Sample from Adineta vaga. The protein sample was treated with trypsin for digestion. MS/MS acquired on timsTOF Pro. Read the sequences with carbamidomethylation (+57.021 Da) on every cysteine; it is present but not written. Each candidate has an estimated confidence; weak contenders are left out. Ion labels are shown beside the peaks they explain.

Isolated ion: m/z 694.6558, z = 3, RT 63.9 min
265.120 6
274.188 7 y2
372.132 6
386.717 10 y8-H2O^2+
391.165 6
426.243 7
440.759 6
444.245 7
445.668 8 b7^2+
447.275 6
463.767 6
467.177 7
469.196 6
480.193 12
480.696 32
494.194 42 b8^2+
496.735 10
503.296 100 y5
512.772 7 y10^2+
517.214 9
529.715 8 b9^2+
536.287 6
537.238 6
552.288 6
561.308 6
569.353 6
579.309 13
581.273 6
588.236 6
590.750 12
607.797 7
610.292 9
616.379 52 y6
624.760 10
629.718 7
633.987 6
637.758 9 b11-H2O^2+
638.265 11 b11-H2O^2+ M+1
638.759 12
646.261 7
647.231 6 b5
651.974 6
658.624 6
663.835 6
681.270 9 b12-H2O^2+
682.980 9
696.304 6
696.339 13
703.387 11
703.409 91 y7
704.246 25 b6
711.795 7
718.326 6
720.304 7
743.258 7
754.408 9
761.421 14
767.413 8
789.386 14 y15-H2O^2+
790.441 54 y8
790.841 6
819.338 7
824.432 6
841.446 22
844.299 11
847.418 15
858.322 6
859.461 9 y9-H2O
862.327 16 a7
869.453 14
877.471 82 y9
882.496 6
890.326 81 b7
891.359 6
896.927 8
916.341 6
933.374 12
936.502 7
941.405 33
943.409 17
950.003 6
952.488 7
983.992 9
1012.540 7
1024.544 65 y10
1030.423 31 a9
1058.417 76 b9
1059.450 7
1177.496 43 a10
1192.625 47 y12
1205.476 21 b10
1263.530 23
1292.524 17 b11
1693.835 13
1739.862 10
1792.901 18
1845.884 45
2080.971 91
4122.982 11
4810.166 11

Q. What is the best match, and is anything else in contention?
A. FDSHCGWPAFSSSIGTAVR (99%)

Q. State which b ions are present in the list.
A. b5, b6, b7, b8, b9, b10 and b11.

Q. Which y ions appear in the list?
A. y2, y5, y6, y7, y8, y9, y10 and y12.